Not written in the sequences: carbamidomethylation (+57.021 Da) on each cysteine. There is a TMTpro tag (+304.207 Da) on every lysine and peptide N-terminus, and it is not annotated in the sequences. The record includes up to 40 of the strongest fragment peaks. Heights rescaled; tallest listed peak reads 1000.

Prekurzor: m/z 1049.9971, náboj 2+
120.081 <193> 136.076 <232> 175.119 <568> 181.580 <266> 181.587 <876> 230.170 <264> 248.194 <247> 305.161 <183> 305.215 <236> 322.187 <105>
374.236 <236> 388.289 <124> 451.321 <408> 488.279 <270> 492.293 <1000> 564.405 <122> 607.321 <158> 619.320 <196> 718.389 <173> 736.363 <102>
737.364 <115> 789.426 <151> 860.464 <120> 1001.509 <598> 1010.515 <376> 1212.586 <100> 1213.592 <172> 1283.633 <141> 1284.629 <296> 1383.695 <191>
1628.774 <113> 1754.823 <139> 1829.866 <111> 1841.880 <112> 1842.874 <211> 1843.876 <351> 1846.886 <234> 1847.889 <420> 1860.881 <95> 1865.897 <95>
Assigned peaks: 175.119 = y1 +R | 322.187 = y2 +F | 492.293 = y4 +AV | 607.321 = y5 +D | 736.363 = y6 +E | 1212.586 = y10 | 1283.633 = y11 +A | 305.161 = y2-NH3 | 488.279 = b2-H3PO4 | 619.320 = b3-H3PO4 | 718.389 = b4-H3PO4 | 789.426 = b5-H3PO4 | 860.464 = b6-H3PO4 | 120.081 = imm. F | 136.076 = imm. Y | 305.215 = whole tag
Ranking:
1) S[Phospho]NMVAAIYEEDAVFR (confidence 99%)
Modifications: phosphorylation on S1
Matched intensity: 39%
Bonds covered: 7 of 14
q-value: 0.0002
Source protein: Major facilitator superfamily-related transporter, putative (PF3D7_0614300, C6KSY4)
Order not shown by the fragments: S1-V4, A6-E9, A12-V13

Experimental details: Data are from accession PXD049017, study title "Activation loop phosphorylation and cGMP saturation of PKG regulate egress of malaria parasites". Sample organism: Plasmodium falciparum 3D7. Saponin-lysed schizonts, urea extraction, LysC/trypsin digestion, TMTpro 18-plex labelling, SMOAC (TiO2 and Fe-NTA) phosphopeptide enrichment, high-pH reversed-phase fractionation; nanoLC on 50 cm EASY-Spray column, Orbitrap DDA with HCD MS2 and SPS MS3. Conditions of this sample: strain: 3D7; material: schizonts; treatment: compound 2 for 2 h then washout for 15 min; extract: phosphopeptides (SMOAC TiO2 and Fe-NTA), high pH reversed-phase fraction; tmt mix: PKG-GFP control, pkg T695A and pkg T695E lines (rapamycin treated), 3 biological x 2 technical replicates; fraction: 4. The sample was digested using trypsin. Instrument: Orbitrap Eclipse; fragmentation: HCD.